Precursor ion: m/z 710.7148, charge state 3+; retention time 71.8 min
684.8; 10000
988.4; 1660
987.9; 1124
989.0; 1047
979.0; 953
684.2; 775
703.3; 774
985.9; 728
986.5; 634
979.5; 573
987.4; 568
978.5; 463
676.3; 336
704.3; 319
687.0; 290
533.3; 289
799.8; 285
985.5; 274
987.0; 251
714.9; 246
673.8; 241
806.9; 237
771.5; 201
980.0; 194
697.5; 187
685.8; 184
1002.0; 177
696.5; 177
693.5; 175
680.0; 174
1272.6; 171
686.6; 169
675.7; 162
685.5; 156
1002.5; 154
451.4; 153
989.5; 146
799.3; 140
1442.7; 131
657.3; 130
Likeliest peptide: [+304.2071]-LDRPPMNALDIATQDR
Reliability: strong, 90%
Elemental formula: C84[13C]7H153N25[15N]2O29S
Theoretical neutral mass: 2129.1224 Da
Precursor mass error: +0.1 ppm
Intensity explained: 15%
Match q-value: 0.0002
Precursor neutral mass: 2129.123 Da
Residues the ladder does not order: L1-D2, R3-N7, A8-D10, I11-A12, T13-D15
Ions assigned:
684.8; 10000 ?
988.4; 1660 ?
987.9; 1124 ?
989.0; 1047 ?
979.0; 953 ?
684.2; 775 ?
703.3; 774 y6
985.9; 728 ?
986.5; 634 a6
979.5; 573 ?
987.4; 568 ?
978.5; 463 b15 2+
676.3; 336 ?
704.3; 319 y6 M+1
687.0; 290 ?
533.3; 289 b2
799.8; 285 y14 2+
985.5; 274 y9-NH3
987.0; 251 ?
714.9; 246 b10 2+
673.8; 241 ?
806.9; 237 b12 2+
771.5; 201 ?
980.0; 194 ?
697.5; 187 ?
685.8; 184 ?
1002.0; 177 ?
696.5; 177 ?
693.5; 175 ?
680.0; 174 ?
1272.6; 171 ?
686.6; 169 ?
675.7; 162 ?
685.5; 156 ?
1002.5; 154 y9
451.4; 153 ?
989.5; 146 ?
799.3; 140 ?
1442.7; 131 ?
657.3; 130 ?

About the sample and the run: Source organism: Streptomyces formicae. Experimental condition: material: whole-cell biomass; medium: SFM agar; time: 5 days growth. Proteins were subjected to digestion with trypsin. Spectra were acquired by CID fragmentation; the instrument was Orbitrap Eclipse. Fragments were measured at unit resolution, so match them within 0.5 m/z.